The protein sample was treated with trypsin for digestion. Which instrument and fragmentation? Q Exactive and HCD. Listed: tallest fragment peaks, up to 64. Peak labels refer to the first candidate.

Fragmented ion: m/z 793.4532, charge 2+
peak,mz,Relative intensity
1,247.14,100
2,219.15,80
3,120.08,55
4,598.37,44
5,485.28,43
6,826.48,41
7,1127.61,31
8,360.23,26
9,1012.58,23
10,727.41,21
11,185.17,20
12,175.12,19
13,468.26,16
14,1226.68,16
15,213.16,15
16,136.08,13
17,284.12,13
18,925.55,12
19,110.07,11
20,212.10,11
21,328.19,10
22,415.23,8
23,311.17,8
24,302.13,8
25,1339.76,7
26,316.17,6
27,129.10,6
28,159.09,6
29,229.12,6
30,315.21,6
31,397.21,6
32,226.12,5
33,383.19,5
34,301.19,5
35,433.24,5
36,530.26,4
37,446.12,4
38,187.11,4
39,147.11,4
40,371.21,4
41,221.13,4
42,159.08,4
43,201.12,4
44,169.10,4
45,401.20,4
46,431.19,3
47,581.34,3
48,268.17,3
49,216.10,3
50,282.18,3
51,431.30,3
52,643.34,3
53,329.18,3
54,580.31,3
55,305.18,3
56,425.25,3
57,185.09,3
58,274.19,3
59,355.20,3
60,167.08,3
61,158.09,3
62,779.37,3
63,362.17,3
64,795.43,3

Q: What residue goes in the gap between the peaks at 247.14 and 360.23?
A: Measured gap 113.09 versus residue mass 113.08: a match to leucine or isoleucine (L/I).

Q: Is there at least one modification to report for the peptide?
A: Nope.

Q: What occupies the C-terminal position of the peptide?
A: Arginine (R)

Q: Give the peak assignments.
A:
* 175.12 = y1 +R
* 274.19 = y2 +V
* 485.28 = y4 +PN
* 598.37 = y5 +L
* 727.41 = y6 +E
* 826.48 = y7 +V
* 925.55 = y8 +V
* 1012.58 = y9 +S
* 1127.61 = y10 +D
* 1226.68 = y11 +V
* 1339.76 = y12 +I
* 247.14 = b2 +FV
* 360.23 = b3 +I
* 158.09 = y1-NH3
* 371.21 = y3-NH3
* 468.26 = y4-NH3
* 581.34 = y5-NH3
* 643.34 = b6-H2O
* 219.15 = a2
* 169.10 = internal SV-H2O
* 185.17 = internal VI-CO
* 187.11 = internal SV
* 201.12 = internal VE-CO
* 212.10 = internal PN
* 213.16 = internal VI
* 229.12 = internal VE
* 284.12 = internal VDS-H2O
* 302.13 = internal VDS
* 311.17 = internal PNV
* 328.19 = internal IVD
* 401.20 = internal VDSV
* 120.08 = Imm-F

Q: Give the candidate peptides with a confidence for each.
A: FVIVDSVVELPNVR (high)

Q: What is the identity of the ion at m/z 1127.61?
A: You are looking at y10 at m/z 1127.61, which corresponds to the last 10 residues (DSVVELPNVR), charge 1+.

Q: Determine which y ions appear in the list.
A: y1, y2, y4, y5, y6, y7, y8, y9, y10, y11 and y12.

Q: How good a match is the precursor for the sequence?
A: Referenced to the computed m/z of 793.4510, the error is +2.7 ppm.